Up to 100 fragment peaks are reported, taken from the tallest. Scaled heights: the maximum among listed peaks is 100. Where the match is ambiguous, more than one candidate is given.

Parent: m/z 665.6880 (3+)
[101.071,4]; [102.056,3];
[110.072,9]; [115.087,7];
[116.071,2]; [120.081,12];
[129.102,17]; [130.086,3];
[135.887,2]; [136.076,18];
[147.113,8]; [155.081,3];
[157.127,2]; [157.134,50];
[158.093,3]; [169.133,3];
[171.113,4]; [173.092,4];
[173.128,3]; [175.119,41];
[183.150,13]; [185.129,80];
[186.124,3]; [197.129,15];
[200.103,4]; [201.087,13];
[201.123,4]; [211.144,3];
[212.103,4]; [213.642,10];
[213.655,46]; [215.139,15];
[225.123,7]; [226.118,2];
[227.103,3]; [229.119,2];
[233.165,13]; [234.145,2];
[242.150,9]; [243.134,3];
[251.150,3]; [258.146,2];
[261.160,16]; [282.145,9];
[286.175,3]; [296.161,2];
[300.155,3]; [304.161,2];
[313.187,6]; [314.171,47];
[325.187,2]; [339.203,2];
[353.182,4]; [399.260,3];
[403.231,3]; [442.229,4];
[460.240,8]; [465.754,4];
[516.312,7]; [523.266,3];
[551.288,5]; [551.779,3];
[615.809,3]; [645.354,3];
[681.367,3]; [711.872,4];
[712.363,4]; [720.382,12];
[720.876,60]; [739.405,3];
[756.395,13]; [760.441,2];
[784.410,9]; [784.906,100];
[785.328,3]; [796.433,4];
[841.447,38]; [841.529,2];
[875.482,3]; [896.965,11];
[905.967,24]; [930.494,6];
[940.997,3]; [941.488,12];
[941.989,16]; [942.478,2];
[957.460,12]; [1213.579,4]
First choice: LAEIGAPIQGN(+0.98)REELVER (confidence 98%)
Modifications: deamidation on N11
Molecular formula: C85H143N25O30
Mass error: -0.5 ppm
Matched intensity: 68%
Cleavages seen: 15 of 17
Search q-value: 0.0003
Organism: Homo sapiens
Neutral mass: 1994.042 Da
Residues the ladder does not order: P7-I8, R12-E13
Peak annotations: 175.119 = y1, 304.161 = y2, 403.231 = y3, 516.312 = y4, 645.354 = y5, 930.494 = y7, 465.754 = y7 2+, 523.266 = y8 2+, 551.779 = y9 2+, 615.809 = y10 2+, 720.876 = y12 2+, 756.395 = y13 2+, 784.906 = y14 2+, 841.447 = y15 2+, 905.967 = y16 2+, 941.488 = y17 2+, 185.129 = b2, 314.171 = b3, 158.093 = y1-NH3, 1213.579 = y10-NH3, 711.872 = y12-H2O 2+, 712.363 = y12-NH3 2+, 896.965 = y16-H2O 2+, 296.161 = b3-H2O, 157.134 = a2, 286.175 = a3, 171.113 = internal IG, 173.092 = internal AE-CO, 183.150 = internal PI-CO, 201.087 = internal AE, 201.123 = internal VE-CO, 211.144 = internal PI, 215.139 = internal EI-CO, 225.123 = internal EI-H2O, 226.118 = internal GAP, 229.119 = internal VE, 242.150 = internal IQ, 243.134 = internal EI, 282.145 = internal EIG-H2O, 300.155 = internal EIG, 339.203 = internal PIQ, 101.071 = imm. Q, 102.056 = imm. E, 941.989 = y17 2+ 13C

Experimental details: The proteins were cleaved with trypsin. Precursor fragmentation: HCD.